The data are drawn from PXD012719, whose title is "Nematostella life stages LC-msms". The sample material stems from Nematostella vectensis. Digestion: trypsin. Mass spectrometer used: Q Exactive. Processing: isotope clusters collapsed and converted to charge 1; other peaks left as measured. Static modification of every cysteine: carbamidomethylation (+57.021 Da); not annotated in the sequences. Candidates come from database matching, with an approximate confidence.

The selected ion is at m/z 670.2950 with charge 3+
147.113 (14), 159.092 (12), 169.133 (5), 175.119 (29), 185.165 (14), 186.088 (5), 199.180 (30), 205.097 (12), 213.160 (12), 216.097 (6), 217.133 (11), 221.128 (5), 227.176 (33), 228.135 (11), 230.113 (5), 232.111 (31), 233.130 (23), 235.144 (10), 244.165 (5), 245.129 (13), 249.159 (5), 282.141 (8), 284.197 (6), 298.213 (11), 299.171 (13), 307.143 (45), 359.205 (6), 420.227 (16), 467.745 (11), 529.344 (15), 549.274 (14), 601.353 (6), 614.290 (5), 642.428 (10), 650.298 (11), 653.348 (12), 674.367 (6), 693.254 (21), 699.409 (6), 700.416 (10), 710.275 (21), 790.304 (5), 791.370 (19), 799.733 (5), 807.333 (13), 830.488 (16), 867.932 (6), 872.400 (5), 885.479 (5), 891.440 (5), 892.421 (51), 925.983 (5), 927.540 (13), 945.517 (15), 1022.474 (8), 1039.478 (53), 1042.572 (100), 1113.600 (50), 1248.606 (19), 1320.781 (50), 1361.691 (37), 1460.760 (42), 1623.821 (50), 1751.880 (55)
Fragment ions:
147.113: y(1)
307.143: y(2)
420.227: y(3)
549.274: y(4)
791.370: y(6)
892.421: y(7)
1039.478: y(8)
650.298: y(10)^2+
205.097: b(2)
710.275: b(6)
807.333: b(7)
1022.474: y(8)-NH3
693.254: b(6)-NH3
790.304: b(7)-NH3
Rank 1: FGFEDNPYFTNQEICK
Match confidence: 99%
Modifications: only the fixed ones; Calculated monoisotopic mass: 2007.8673 Da; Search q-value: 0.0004; Taxon: Nematostella vectensis; Measured neutral mass: 2007.863 Da; Order not fixed by the main ion series: F1-G2, F3-N6, N11-Q12